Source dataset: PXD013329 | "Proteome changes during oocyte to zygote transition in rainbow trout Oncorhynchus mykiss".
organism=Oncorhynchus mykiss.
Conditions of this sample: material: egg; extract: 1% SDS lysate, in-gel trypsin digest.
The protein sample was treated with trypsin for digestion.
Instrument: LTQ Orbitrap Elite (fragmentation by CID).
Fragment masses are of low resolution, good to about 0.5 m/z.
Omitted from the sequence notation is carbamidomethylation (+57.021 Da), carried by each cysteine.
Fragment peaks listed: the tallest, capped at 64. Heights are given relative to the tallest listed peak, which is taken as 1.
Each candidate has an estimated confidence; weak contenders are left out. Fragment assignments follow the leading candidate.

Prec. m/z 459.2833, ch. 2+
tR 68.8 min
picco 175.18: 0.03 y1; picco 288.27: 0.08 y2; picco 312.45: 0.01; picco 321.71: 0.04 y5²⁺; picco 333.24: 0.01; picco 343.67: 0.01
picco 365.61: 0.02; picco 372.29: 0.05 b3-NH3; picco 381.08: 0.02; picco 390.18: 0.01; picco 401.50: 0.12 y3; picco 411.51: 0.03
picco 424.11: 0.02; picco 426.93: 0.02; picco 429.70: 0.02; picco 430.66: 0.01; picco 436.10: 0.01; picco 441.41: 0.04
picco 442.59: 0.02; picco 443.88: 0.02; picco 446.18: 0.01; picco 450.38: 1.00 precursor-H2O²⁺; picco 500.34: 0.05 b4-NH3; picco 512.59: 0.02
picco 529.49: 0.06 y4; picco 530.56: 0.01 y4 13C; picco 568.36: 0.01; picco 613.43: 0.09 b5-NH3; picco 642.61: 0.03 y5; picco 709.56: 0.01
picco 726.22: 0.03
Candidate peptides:
- QFIQLLR [99%]
Calculated mass: 916.5494 Da | Precursor mass error: +2.8 ppm | Explained intensity: 81% | Bond coverage: 5 of 6 | Precursor neutral mass: 916.552 Da | Residues the ladder does not order: Q1-F2